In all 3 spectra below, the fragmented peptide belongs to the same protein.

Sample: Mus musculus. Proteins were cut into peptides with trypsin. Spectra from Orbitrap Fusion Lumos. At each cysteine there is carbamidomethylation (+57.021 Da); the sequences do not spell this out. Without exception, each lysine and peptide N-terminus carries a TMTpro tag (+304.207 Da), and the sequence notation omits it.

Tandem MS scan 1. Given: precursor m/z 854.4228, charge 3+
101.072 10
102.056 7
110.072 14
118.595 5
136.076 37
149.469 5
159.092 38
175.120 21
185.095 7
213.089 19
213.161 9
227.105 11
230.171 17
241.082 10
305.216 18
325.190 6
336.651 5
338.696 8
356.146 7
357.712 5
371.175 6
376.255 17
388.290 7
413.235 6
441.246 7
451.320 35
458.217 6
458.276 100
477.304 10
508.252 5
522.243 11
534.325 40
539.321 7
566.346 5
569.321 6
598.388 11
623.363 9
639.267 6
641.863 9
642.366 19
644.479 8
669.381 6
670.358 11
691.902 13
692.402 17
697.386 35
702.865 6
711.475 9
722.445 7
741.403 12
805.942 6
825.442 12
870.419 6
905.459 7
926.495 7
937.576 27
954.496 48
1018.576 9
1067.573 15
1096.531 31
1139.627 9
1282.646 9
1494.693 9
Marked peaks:
  175.120 y(1)+
  458.276 y(4)+
  670.358 y(6)+
  741.403 y(7)+
  1096.531 y(10)+
  1494.693 y(13)+
  376.255 b(1)+
  477.304 b(2)+
  534.325 b(3)+
  697.386 b(4)+
  825.442 b(5)+
  954.496 b(6)+
  1067.573 b(7)+
  441.246 y(4)-NH3+
  926.495 a(6)+
  185.095 internal PS
  213.089 internal PD
  227.105 internal PE
  356.146 internal PEE
  639.267 internal PEEAPD
  101.072 imm(Q)
  102.056 imm(E)
  136.076 imm(Y)
  159.092 imm(W)
  305.216 tag ion
Proposed sequence: ATGYQELPDWPEEAPDPSVR (0.99)

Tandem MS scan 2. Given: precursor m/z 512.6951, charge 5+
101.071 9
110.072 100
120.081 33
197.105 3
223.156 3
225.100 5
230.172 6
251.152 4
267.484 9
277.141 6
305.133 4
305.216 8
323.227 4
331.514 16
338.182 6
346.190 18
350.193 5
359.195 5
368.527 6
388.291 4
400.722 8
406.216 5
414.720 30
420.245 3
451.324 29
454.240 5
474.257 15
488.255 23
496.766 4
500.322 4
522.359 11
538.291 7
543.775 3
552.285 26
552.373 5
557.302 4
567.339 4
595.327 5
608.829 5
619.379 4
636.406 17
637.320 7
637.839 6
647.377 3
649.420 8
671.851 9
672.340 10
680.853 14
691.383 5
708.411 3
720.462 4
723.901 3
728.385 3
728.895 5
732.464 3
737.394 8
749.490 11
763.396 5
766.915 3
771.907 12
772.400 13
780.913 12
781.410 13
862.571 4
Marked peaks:
  451.324 y(1)+
  522.359 y(2)+
  636.406 y(3)+
  749.490 y(4)+
  862.571 y(5)+
  500.322 y(6)++
  420.245 b(1)+
  691.383 b(3)+
  346.190 b(3)++
  414.720 b(4)++
  488.255 b(5)++
  552.285 b(6)++
  368.527 b(6)+++
  608.829 b(7)++
  406.216 b(7)+++
  680.853 b(9)++
  454.240 b(9)+++
  737.394 b(10)++
  780.913 b(11)++
  619.379 y(3)-NH3+
  732.464 y(4)-NH3+
  543.775 b(6)-NH3++
  671.851 b(9)-H2O++
  672.340 b(9)-NH3++
  728.385 b(10)-H2O++
  771.907 b(11)-H2O++
  772.400 b(11)-NH3++
  197.105 internal SH-CO
  223.156 internal HL-CO
  225.100 internal SH
  251.152 internal HL
  338.182 internal LSH
  101.071 imm(Q)
  110.072 imm(H)
  120.081 imm(F)
  305.216 tag ion
  781.410 b(11)++ isotope
Proposed sequence: DRDHFQLGSLSHLLNAK (0.99)

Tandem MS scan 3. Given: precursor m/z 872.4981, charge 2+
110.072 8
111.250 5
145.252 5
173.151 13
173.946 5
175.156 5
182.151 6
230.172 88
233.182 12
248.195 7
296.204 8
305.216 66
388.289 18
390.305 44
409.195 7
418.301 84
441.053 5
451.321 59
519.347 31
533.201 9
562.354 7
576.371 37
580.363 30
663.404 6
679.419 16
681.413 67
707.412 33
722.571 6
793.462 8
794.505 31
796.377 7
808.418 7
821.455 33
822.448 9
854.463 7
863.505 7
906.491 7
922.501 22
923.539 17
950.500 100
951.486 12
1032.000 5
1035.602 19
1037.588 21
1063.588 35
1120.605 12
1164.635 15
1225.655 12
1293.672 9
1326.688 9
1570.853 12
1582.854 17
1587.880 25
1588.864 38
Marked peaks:
  451.321 y(1)+
  580.363 y(2)+
  681.413 y(3)+
  794.505 y(4)+
  923.539 y(5)+
  1037.588 y(6)+
  1225.655 y(8)+
  1326.688 y(9)+
  418.301 b(1)+
  519.347 b(2)+
  576.371 b(3)+
  707.412 b(4)+
  821.455 b(5)+
  950.500 b(6)+
  1063.588 b(7)+
  1164.635 b(8)+
  1293.672 b(9)+
  562.354 y(2)-H2O+
  663.404 y(3)-H2O+
  390.305 a(1)+
  679.419 a(4)+
  793.462 a(5)+
  922.501 a(6)+
  863.505 parent-H2O++
  305.216 tag ion
Proposed sequence: LTGMNEITEK (0.99)

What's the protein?
AP-3 complex subunit beta-2 (Ap3b2, Q9JME5).

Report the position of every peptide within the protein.
DRDHFQLGSLSHLLNAK (618-634), ATGYQELPDWPEEAPDPSVR (635-654), LTGMNEITEK (989-998).

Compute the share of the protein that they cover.
Coverage by residue: 47 of 1082 (4%).